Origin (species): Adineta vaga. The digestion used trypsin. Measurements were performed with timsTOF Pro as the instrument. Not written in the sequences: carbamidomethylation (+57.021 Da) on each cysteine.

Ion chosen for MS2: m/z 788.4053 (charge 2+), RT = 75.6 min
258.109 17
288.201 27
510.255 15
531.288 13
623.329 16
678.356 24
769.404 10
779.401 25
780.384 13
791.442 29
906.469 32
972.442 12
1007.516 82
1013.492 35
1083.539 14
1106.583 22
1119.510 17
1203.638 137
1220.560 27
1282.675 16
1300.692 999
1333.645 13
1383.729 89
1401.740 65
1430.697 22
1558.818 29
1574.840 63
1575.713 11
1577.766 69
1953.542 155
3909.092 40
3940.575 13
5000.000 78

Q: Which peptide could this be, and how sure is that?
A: SSTPPVTDLFQDLR
ID confidence: 99%

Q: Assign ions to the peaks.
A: 258.109 b_3-H2O | 288.201 y_2 | 510.255 int(PPVTD) | 531.288 y_4 | 678.356 y_5 | 779.401 precursor-H2O^2 | 791.442 y_6 | 906.469 y_7 | 1007.516 y_8 | 1106.583 y_9 | 1203.638 y_10 | 1282.675 y_11-H2O | 1300.692 y_11 | 1383.729 y_12-H2O | 1401.740 y_12
Another precursor seems to contribute: FPITFFQTEYER (2+, m/z 789.39): 972.442 y_7 | 1119.510 y_8 | 1220.560 y_9 | 1333.645 y_10 | 1430.697 y_11